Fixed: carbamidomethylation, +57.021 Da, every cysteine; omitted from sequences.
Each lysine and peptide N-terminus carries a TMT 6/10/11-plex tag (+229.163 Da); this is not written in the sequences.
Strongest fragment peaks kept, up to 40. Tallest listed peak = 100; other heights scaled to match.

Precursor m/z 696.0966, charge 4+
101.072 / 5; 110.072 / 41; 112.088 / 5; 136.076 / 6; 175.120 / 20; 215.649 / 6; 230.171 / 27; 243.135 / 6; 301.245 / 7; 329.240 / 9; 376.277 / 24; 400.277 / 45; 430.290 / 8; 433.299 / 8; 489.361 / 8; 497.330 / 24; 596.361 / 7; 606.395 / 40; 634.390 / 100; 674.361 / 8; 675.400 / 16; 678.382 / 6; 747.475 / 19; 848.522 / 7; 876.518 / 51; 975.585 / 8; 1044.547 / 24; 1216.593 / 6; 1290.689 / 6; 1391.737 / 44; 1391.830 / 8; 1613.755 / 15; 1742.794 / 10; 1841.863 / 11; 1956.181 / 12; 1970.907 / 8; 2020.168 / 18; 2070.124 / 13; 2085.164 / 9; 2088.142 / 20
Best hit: VAPHLEVEGEM[+15.9949]QGDAALDEDVRR
Match probability: 99%
PTMs: oxidation on M11 | Intensity explained: 72% | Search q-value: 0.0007 | From protein: Malic enzyme (NADP) (maeB, Q0KCX7) | Protein positions: 673-695 | Taxon: Cupriavidus necator
Identified fragments: 634.390 = b4+, 876.518 = b6+, 400.277 = b2+, 110.072 = H immonium, 606.395 = a4+, 230.171 = intact tag, 1044.547 = y9+, 497.330 = b3+, 175.120 = y1+, 747.475 = b5+, 1613.755 = y15-CH4SO+, 1841.863 = y17-CH4SO+, 1742.794 = y16-CH4SO+, 329.240 = b1+, 975.585 = b7+, 430.290 = y3+, 1970.907 = y18-CH4SO+, 674.361 = y5+, 301.245 = a1+, 848.522 = a6+, 215.649 = y3++, 1216.593 = y11+, 1290.689 = b10+, 243.135 = int(LE), 112.088 = R-NH3 immonium, 101.072 = Q immonium

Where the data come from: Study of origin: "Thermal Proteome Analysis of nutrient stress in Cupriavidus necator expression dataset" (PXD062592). The analysed material came from Cupriavidus necator H16. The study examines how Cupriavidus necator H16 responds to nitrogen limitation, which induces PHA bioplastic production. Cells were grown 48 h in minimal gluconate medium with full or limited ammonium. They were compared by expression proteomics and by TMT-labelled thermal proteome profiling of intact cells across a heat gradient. Experimental condition: strain: H16; material: cells. Enzymatic digestion was performed using trypsin. Instrument | Q Exactive. Note that fragments of known charge are reported as if singly charged.